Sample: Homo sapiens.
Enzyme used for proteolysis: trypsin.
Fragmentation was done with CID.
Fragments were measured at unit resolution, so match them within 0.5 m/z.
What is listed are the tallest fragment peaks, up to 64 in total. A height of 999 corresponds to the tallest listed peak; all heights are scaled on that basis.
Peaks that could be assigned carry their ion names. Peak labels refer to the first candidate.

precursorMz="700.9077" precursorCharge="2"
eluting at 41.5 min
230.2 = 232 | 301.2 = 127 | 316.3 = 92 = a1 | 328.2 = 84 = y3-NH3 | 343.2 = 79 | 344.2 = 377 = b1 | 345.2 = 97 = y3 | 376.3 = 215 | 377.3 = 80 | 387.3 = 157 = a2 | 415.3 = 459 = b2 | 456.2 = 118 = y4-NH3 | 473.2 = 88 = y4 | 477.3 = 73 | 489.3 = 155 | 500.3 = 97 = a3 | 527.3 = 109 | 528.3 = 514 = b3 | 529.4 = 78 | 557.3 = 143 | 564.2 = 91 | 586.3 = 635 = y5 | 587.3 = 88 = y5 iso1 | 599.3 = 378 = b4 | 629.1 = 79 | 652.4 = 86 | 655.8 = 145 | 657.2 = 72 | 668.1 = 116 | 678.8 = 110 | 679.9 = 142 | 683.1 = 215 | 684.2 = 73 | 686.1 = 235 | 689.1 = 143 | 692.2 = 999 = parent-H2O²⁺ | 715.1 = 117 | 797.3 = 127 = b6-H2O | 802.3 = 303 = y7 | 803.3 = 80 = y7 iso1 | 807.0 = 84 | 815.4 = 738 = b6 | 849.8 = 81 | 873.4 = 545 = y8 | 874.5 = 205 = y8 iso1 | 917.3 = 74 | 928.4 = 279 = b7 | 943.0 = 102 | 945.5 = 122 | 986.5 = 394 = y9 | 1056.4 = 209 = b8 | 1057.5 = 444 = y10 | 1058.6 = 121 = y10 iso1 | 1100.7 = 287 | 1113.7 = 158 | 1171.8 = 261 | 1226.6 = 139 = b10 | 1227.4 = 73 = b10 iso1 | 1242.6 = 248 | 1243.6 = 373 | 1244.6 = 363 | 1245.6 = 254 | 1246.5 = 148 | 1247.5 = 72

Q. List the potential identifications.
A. [TMT6plex]-NALASEIQGLR
Assignment confidence: 0.99

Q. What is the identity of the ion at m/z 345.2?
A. At m/z 345.2: y3, corresponding to the last 3 residues (GLR), charge 1+.

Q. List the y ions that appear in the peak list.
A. y3, y4, y5, y7, y8, y9 and y10.

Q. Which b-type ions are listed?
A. b1, b2, b3, b4, b6, b7, b8 and b10.